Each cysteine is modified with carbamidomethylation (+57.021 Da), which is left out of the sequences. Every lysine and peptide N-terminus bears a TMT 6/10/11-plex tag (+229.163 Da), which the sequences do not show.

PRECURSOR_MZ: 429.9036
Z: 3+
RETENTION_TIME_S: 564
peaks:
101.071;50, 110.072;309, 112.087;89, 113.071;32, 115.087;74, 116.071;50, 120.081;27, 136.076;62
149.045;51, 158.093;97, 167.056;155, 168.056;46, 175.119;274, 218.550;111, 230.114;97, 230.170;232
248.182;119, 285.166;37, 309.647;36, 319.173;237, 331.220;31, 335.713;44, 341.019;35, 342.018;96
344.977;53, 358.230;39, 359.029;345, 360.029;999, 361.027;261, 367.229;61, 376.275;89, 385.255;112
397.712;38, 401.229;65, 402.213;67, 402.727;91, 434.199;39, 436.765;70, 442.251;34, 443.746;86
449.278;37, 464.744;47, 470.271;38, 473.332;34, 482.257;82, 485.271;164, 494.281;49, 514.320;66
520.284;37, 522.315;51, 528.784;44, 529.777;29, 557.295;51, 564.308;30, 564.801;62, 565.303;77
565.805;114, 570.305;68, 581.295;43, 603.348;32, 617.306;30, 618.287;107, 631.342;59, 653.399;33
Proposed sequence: GNLRPSN[Deamidated]SGR 99%
PTMs: deamidation on N7
Matched intensity: 25%
Cleavages seen: 7 of 9
Protein's organism: Rattus norvegicus
Measured neutral mass: 1286.689 Da
Residues whose order the peaks leave open: G1-N2, P5-S6
Fragment annotation: imm. R-NH3 at 112.087, y(1)-NH3 at 158.093, y(1) at 175.119, tag ion at 230.170, y(6)++ at 309.647, y(3) at 319.173, b(4)++ at 335.713, b(2) at 401.229, y(4) at 434.199, b(7)++ at 485.271, b(3) at 514.320, b(8)++ at 528.784, b(9)++ at 557.295, y(6) at 618.287, b(4)-NH3 at 653.399

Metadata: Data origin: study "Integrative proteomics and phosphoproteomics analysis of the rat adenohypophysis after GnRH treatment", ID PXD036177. Source organism: Rattus norvegicus. The sample: material: adenohypophysis; multiplexed conditions: negative control and GnRH (gonadorelin) treated. The peptides come from proteins digested with trypsin. Instrument used: Q Exactive HF. Fragmentation used: HCD.